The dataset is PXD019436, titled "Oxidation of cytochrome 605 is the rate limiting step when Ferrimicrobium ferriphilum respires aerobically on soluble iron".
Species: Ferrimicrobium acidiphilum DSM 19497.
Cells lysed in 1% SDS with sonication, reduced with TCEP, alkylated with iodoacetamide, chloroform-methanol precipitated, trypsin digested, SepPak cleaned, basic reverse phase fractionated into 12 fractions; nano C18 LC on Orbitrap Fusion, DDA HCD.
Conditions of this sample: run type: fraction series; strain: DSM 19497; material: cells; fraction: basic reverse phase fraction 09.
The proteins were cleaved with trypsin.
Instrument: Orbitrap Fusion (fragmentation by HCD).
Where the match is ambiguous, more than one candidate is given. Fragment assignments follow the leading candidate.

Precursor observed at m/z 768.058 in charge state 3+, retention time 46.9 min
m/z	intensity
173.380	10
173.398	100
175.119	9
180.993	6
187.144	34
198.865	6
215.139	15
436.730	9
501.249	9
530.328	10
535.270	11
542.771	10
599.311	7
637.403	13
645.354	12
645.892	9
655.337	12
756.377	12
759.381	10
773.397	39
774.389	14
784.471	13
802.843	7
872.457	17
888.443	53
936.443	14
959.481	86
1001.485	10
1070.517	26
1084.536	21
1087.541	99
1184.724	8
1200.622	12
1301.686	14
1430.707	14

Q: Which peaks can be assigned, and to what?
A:
ion	m/z
y1	175.119
a2	187.144
b2	215.139
y4	530.328
y9-H2O^2	535.270
y5	645.354
b7	773.397
b8	872.457
y7	888.443
y8	959.481
b9	1001.485
y9-NH3	1070.517
b10-H2O	1084.536
y9	1087.541
y10	1200.622
y11	1301.686
y12	1430.707

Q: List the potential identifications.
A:
1. TLEMANIVETIQADQDELIR, 0.99

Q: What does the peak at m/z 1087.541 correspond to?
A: The identity of the m/z 1087.541 peak is y9: the last 9 residues (QADQDELIR), charge 1+.